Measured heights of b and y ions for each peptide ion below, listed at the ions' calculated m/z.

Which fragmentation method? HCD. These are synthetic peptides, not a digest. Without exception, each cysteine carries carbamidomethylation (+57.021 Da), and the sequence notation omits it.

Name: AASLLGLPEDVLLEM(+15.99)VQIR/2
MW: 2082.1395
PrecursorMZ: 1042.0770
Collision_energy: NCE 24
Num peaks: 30
175.119 4 y1
230.114 2 b3
288.203 2 y2
343.198 7 b4
416.262 4 y3
456.282 7 b5
513.303 17 b6
515.330 2 y4
626.387 29 b7
662.365 4 y5
723.440 1 b8
729.387 8 y12++
785.929 3 y13++
791.408 7 y6
814.440 2 y14++
852.483 1 b9
870.982 4 y15++
904.492 7 y7
927.524 2 y16++
1017.576 6 y8
1066.578 2 b11
1116.645 2 y9
1179.662 2 b12
1231.672 2 y10
1292.746 1 b13
1360.714 2 y11
1457.767 100 y12
1570.851 5 y13
1627.872 17 y14
1740.956 2 y15

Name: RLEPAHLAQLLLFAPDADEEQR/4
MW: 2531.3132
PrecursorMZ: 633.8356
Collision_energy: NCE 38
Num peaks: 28
175.119 6 y1
303.178 8 y2
352.696 14 b6++
399.235 2 b3
409.238 11 b7++
432.220 5 y3
444.756 20 b8++
480.207 22 y8++
508.785 100 b9++
515.725 1 y9++
561.263 15 y4
565.327 92 b10++
567.325 4 b5
621.870 37 b11++
676.290 8 y5
678.411 11 b12++
704.384 5 b6
747.327 22 y6
751.946 1 b13++
817.468 3 b7
862.354 19 y7
888.505 4 b8
959.406 36 y8
1016.564 2 b9
1030.444 4 y9
1129.648 2 b10
1177.512 2 y10
1242.732 1 b11

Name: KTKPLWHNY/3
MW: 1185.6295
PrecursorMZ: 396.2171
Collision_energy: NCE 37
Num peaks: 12
182.081 100 y1
230.150 76 b2
296.124 15 y2
358.245 8 b3
433.183 85 y3
446.264 5 b7++
455.298 2 b4
568.382 2 b5
619.262 24 y4
732.346 9 y5
754.461 2 b6
829.399 28 y6

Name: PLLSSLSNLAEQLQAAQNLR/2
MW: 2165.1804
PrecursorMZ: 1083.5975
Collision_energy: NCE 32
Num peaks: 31
175.119 19 y1
211.144 100 b2
288.203 10 y2
324.228 41 b3
402.246 18 y3
411.260 22 b4
498.292 17 b5
530.305 24 y4
601.342 37 y5
611.376 7 b6
672.379 43 y6
698.408 8 b7
778.413 3 y14++
800.437 35 y7
812.451 10 b8
913.521 27 y8
925.535 13 b9
978.529 2 y18++
996.572 4 b10
1041.580 28 y9
1125.615 4 b11
1170.623 32 y10
1241.660 55 y11
1253.674 4 b12
1354.744 16 y12
1366.758 2 b13
1468.787 14 y13
1555.819 26 y14
1668.903 4 y15
1755.935 4 y16
1842.967 3 y17